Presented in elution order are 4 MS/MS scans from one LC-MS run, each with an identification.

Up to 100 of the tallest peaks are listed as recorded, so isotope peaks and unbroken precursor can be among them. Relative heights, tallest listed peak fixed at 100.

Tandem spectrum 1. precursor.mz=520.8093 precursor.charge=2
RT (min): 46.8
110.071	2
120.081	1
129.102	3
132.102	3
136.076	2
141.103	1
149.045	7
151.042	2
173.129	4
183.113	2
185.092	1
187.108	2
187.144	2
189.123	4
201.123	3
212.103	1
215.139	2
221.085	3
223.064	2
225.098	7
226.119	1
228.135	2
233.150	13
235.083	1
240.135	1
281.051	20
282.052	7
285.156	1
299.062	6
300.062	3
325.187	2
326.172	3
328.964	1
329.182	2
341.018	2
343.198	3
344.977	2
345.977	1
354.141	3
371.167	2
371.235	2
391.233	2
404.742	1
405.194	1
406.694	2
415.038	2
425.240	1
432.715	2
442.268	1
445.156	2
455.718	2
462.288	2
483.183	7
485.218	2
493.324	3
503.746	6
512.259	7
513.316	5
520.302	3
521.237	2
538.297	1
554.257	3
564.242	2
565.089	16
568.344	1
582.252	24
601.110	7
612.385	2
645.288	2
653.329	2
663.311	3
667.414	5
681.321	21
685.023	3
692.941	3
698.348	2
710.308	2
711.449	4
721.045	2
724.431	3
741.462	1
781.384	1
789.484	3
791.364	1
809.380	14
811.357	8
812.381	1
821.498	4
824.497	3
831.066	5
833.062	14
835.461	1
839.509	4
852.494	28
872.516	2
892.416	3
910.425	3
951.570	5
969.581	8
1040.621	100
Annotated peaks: y2 189.12, y9 872.52, y10 969.58, b3 240.14, b5(2+) 228.14, b6 568.34, b7 667.41, b8 724.43, b9 852.49, b10 951.57, b9-17 835.46, a2 141.10, a9 824.50
Best candidate: APAKSLVGQVA
Est. probability: 90%
Probably co-isolated: SHEEVVQTL, 2+, precursor 521.26. Ions: y1 132.10, b2 225.10, y2 233.15, b3 354.14, b4 483.18, b5 582.25, b6 681.32, b7 809.38, b8 910.43

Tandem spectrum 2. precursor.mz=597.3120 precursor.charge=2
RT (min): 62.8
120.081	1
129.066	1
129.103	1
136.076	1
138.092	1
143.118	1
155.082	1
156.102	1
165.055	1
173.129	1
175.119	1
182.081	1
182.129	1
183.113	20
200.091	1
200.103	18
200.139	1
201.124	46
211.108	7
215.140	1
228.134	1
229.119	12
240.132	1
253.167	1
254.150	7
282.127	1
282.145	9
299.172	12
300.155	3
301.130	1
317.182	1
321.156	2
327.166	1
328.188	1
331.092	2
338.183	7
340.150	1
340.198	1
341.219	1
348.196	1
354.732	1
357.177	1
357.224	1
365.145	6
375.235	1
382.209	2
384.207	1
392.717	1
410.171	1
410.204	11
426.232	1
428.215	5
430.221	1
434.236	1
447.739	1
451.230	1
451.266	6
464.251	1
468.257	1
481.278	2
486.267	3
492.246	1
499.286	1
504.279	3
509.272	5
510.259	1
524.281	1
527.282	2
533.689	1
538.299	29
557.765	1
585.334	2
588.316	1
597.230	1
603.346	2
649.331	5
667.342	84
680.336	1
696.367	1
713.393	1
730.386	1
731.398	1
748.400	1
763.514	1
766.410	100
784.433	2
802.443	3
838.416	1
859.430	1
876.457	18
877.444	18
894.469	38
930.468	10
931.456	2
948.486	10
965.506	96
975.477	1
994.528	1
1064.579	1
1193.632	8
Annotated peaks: y1 182.08, y2 338.18, y3 451.27, y4 538.30, y5 667.34, y6 766.41, y7 894.47, y7(2+) 447.74, y8 965.51, y9 1064.58, b2 229.12, b3 300.16, b4 428.22, b5 527.28, y2-17 321.16, y3-17 434.24, y5-18 649.33, y6-18 748.40, y7-18 876.46, y7-17 877.44, y8-17 948.49, y9-17(2+) 524.28, b2-18 211.11, b3-18 282.15, b4-18 410.20, b5-18 509.27, b5-17 510.26, b9-18 994.53, a2 201.12, a5 499.29, int AQ 200.10, int QV-28 200.14, int QV 228.13, int VAQ 299.17, int QVE 357.18, int SLR 357.22, int ESLR 486.27, Y immonium 136.08
Best candidate: EVAQVESLRY
Est. probability: 99%

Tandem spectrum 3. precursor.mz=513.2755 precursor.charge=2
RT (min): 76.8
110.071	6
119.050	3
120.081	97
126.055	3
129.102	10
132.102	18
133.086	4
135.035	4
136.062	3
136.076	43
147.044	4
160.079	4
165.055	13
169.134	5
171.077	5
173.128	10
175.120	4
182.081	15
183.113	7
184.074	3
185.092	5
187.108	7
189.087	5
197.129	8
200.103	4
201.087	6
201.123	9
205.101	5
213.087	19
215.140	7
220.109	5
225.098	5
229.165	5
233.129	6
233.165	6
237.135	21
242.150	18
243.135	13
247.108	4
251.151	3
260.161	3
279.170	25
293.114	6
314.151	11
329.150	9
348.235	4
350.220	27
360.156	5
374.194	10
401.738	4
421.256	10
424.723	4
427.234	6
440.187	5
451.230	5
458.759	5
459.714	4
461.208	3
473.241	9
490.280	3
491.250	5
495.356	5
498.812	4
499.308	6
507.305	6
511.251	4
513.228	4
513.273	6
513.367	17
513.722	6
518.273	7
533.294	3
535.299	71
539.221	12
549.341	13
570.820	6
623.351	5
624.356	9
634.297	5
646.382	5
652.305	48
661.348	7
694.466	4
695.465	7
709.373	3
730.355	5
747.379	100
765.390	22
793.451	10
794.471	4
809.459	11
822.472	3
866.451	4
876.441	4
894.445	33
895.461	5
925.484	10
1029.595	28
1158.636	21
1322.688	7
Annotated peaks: y1 132.10, y2 279.17, y4 491.25, b2 237.14, b3 350.22, b4 421.26, b5 535.30, b7 747.38, b7(2+) 374.19, b8 894.45, y4-18 473.24, b5-17 518.27, b7-17 730.36, b8-18 876.44, a5 507.31, a8 866.45, prec(2+) 513.27, int PD-28 185.09, int PD 213.09, int HI 251.15, int PDF 360.16, H immonium 110.07, F immonium 120.08
Best candidate: VHIANPDFI
Est. probability: 99%

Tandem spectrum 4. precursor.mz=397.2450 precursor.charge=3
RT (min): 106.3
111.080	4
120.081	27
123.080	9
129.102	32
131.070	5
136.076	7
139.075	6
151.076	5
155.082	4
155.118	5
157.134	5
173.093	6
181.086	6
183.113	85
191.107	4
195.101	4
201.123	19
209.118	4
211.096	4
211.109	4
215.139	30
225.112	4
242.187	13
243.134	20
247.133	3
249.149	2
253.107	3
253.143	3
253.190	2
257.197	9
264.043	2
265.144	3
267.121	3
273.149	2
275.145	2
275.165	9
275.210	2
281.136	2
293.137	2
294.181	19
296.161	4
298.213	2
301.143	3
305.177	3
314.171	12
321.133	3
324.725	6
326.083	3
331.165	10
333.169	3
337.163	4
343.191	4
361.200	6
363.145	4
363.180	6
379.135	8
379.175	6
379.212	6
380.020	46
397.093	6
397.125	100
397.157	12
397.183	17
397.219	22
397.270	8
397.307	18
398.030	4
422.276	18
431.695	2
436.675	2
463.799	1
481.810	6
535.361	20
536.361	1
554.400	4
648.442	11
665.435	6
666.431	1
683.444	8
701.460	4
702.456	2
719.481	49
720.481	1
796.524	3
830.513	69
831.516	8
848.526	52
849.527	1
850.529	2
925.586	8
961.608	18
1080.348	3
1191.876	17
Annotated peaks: y2 294.18, y3 422.28, y4 535.36, y5 648.44, y5(2+) 324.73, y6 719.48, y7 848.53, y8 961.61, y7-18 830.51, b2-18 211.11, a2 201.12, int IEA-18 296.16, int ALL 298.21, int IEA 314.17, F immonium 120.08, y4 iso1 536.36, y6 iso1 720.48, y7-18 iso1 831.52, y7 iso1 849.53
Best candidate: EVIEALLKKF
Est. probability: 99%

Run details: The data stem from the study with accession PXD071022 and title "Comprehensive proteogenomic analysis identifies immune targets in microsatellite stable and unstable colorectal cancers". The sample under study is from Homo sapiens. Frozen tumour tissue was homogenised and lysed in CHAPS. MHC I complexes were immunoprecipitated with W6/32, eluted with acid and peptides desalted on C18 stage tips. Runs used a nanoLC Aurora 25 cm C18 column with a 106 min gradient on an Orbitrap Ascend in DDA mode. The sample: material: primary tumor tissue (colon); clinical group: colorectal adenocarcinoma; extract: HLA class I peptides (W6/32 immunoprecipitation). No protease digestion was performed before the peptides were measured. Measured on Orbitrap Ascend.